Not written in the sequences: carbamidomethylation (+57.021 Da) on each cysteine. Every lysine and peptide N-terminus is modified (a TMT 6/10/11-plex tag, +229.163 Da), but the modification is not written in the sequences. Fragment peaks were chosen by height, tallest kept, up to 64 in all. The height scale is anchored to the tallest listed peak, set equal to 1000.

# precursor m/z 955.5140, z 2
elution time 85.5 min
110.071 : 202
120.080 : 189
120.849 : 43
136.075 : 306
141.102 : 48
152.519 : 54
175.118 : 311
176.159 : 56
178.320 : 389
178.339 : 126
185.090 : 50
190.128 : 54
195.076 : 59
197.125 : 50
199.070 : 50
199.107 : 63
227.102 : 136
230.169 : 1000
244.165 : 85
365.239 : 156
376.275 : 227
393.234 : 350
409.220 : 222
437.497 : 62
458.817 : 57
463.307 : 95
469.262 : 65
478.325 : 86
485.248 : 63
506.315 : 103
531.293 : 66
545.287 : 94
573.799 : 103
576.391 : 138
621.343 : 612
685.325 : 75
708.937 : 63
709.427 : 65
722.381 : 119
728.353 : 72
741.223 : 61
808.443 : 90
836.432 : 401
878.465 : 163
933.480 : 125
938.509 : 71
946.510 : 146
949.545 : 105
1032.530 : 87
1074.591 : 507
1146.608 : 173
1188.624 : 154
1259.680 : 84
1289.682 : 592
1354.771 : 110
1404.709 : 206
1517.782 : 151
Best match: YLN[+0.9840]TNPVGGLLEYAR - 0.99
Precursor mass error: -0.7 ppm
Intensity explained: 66%
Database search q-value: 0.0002
Taxon: Homo sapiens
Neutral mass: 1909.013 Da
Residues whose order the peaks leave open: L11-E12, Y13-A14
Fragment matches: 136.075 (Y immonium) | 175.118 (y1) | 230.169 (cleaved tag) | 365.239 (a1) | 393.234 (b1) | 409.220 (y3) | 478.325 (a2) | 506.315 (b2) | 621.343 (b3) | 722.381 (b4) | 808.443 (a5) | 836.432 (b5) | 878.465 (y8) | 933.480 (b6) | 946.510 (parent-H2O^2) | 1074.591 (y10) | 1146.608 (b9) | 1188.624 (y11) | 1259.680 (b10) | 1289.682 (y12) | 1354.771 (b11-H2O) | 1404.709 (y13) | 1517.782 (y14)

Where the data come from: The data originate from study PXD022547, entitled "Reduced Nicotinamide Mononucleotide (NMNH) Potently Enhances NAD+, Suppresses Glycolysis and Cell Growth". The sample was sourced from Homo sapiens. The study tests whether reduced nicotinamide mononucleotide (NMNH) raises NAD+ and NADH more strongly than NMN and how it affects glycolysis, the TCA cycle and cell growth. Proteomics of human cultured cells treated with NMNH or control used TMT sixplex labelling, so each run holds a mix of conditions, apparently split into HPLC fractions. Experimental condition: material: cultured cells. The digestion used trypsin. Instrument: Orbitrap Fusion Lumos, HCD.